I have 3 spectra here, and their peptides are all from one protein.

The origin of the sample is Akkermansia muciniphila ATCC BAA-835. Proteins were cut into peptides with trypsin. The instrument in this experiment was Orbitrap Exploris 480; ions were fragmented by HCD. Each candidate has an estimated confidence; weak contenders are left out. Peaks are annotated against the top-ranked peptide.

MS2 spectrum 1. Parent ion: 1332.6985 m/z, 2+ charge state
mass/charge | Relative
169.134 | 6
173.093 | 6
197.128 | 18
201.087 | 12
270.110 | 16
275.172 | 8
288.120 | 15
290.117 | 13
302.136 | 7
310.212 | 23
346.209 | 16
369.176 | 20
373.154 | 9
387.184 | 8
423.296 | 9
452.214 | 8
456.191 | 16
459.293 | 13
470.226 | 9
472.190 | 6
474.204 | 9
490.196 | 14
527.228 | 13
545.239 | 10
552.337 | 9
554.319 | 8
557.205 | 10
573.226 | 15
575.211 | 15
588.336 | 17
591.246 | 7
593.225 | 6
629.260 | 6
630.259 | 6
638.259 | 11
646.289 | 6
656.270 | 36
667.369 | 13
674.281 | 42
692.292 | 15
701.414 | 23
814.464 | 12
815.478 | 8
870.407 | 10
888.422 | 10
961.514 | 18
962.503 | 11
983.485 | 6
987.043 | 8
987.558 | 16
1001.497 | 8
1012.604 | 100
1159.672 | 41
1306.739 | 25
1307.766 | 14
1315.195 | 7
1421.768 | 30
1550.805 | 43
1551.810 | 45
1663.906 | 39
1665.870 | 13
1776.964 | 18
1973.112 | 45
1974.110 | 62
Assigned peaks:
| m/z | ion |
|---|---|
| 275.172 | y3 +GAK |
| 346.209 | y4 +A |
| 459.293 | y5 +I |
| 588.336 | y6 +E |
| 701.414 | y7 +L |
| 1012.604 | y10 +PTI |
| 1159.672 | y11 +F |
| 1306.739 | y12 +F |
| 1421.768 | y13 +D |
| 1550.805 | y14 +E |
| 1663.906 | y15 +I |
| 1776.964 | y16 +I |
| 1973.112 | y18 +PV |
| 987.043 | y18++ |
| 201.087 | b2 +AE |
| 288.120 | b3 +S |
| 387.184 | b4 +V |
| 490.196 | b5 +C |
| 591.246 | b6 +T |
| 692.292 | b7 +T |
| 888.422 | b9 +PV |
| 1001.497 | b10 +I |
| 270.110 | b3-H2O |
| 369.176 | b4-H2O |
| 472.190 | b5-H2O |
| 674.281 | b7-H2O |
| 870.407 | b9-H2O |
| 983.485 | b10-H2O |
| 173.093 | a2 |
| 169.134 | internal PV-CO |
| 197.128 | internal PV |
| 290.117 | internal SVC |
| 310.212 | internal PVI |
| 423.296 | internal PVII |
| 552.337 | internal PVIIE |
| 554.319 | internal PTILE |
| 667.369 | internal PVIIED |
| 1551.810 | y14 isotope |
| 1974.110 | y18 isotope |
Leading candidate: AESVCTTPVIIEDFFPTILEIAGAK (very high, 99%)

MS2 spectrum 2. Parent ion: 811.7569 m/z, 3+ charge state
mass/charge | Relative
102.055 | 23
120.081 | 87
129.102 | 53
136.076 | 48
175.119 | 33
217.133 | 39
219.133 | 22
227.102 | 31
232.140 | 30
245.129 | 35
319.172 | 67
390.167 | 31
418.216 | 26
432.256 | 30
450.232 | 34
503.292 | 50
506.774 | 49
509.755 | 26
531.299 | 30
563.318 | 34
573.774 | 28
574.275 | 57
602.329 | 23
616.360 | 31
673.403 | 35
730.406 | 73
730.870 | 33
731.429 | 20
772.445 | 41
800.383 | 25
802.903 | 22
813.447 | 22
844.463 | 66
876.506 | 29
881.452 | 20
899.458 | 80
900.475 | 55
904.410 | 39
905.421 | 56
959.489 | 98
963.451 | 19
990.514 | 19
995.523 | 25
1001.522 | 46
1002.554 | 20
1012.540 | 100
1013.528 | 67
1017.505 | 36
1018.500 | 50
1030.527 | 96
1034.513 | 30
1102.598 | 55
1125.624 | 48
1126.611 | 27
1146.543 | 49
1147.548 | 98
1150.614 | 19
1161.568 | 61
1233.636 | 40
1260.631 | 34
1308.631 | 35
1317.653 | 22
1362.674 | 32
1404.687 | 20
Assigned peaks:
| m/z | ion |
|---|---|
| 175.119 | y1 +R |
| 232.140 | y2 +G |
| 319.172 | y3 +S |
| 432.256 | y4 +I |
| 503.292 | y5 +A |
| 673.403 | y7 +GL |
| 844.463 | y9 +NG |
| 959.489 | y10 +D |
| 1030.527 | y11 +A |
| 1161.568 | y12 +M |
| 1308.631 | y13 +F |
| 800.383 | b7 |
| 899.458 | b8 +V |
| 450.232 | b8++ |
| 1012.540 | b9 +I |
| 506.774 | b9++ |
| 1125.624 | b10 +I |
| 563.318 | b10++ |
| 1404.687 | y14-NH3 |
| 881.452 | b8-H2O |
| 995.523 | b9-NH3 |
| 120.081 | imm(F) |
Leading candidate: NNLDKNTVIIFMADNGGLAISGR (very high, 99%)

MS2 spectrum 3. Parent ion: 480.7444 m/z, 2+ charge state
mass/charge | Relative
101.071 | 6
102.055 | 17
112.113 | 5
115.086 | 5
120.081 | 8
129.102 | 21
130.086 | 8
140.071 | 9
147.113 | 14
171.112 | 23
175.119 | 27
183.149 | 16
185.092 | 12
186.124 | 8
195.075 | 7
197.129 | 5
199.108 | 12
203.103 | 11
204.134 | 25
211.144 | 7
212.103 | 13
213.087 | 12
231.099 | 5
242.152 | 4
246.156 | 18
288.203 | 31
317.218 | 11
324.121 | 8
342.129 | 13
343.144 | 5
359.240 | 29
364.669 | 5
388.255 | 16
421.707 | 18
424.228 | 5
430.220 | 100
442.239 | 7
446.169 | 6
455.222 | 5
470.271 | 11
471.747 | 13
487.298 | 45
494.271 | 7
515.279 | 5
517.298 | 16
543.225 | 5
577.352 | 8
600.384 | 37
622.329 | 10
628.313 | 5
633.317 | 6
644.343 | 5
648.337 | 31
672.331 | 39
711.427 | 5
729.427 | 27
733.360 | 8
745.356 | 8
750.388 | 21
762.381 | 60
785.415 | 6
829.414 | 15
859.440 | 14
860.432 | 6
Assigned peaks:
| m/z | ion |
|---|---|
| 147.113 | y1 +K |
| 204.134 | y2 +G |
| 317.218 | y3 +L |
| 388.255 | y4 +A |
| 517.298 | y5 +E |
| 648.337 | y6 +M |
| 762.381 | y7 +N |
| 859.440 | y8 +P |
| 430.220 | y8++ |
| 199.108 | b2 +TP |
| 129.102 | y1-H2O |
| 130.086 | y1-NH3 |
| 186.124 | y2-H2O |
| 745.356 | y7-NH3 |
| 421.707 | y8-NH3++ |
| 171.112 | a2 |
| 242.152 | internal ALG |
| 343.144 | internal PNM |
| 446.169 | internal NMEA |
| 543.225 | internal PNMEA |
| 102.055 | imm(E) |
Leading candidate: TPNMEALGK (very high, 99%)

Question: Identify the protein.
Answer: Sulfatase (Amuc_1755, B2UML7).

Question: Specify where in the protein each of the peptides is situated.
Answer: TPNMEALGK (75-83), NNLDKNTVIIFMADNGGLAISGR (344-366), AESVCTTPVIIEDFFPTILEIAGAK (402-426).

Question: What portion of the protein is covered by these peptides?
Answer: Of the 562 residues in the protein, the peptides cover 57, or 10%.